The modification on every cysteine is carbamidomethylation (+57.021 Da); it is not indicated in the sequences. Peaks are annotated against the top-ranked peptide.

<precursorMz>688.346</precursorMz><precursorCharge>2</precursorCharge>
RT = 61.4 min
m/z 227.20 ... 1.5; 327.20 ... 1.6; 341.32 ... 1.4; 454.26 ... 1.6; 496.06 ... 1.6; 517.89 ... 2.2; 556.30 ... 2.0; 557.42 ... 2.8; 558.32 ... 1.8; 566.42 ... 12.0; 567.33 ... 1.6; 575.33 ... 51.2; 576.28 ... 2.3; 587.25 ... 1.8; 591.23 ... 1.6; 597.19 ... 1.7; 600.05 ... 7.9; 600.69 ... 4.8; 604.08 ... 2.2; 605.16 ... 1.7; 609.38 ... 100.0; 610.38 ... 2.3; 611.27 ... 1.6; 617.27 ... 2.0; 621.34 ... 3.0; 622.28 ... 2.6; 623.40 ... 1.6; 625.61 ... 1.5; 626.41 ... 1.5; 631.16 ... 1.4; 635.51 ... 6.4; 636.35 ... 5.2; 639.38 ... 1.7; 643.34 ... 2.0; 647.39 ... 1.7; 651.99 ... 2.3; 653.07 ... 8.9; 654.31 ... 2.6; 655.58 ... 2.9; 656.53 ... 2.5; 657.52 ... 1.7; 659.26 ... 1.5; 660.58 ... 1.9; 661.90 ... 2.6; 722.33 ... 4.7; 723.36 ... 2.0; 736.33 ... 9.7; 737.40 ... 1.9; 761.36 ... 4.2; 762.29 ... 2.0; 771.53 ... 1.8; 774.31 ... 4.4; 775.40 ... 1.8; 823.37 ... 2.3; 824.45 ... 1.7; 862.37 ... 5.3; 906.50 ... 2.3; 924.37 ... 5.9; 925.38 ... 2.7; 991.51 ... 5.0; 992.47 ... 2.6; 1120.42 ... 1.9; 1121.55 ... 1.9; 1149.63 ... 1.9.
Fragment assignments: 761.36 -> y7; 862.37 -> y8 +T; 991.51 -> y9 +E; 609.38 -> y11 2+ +PE; 762.29 -> y7 isotope; 992.47 -> y9 isotope
Potential peptides:
  GTPEETGSYLVSK[+8.0142], probability 0.99
PTMs: a heavy SILAC label on K13; Theoretical neutral mass: 1374.6758 Da; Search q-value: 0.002; Protein: Mucosa-associated lymphoid tissue lymphoma translocation protein 1 (MALT1, Q9UDY8); Position in protein: 649-661; Measured neutral mass: 1374.677 Da

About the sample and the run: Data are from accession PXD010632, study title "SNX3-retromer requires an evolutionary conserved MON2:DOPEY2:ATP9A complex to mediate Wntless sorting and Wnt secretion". The sample originates from Homo sapiens. Experimental condition: strain: RPE-1; material: cell lysate; extract: GFP nanotrap immunoprecipitation; silac channels: GFP (light), GFP-SNX3 (medium), GFP-SNX12 (heavy). Peptides were produced with trypsin as the protease. Mass spectrometer LTQ Orbitrap Velos, fragmentation CID. Expect fragment mass errors of up to 0.5 m/z.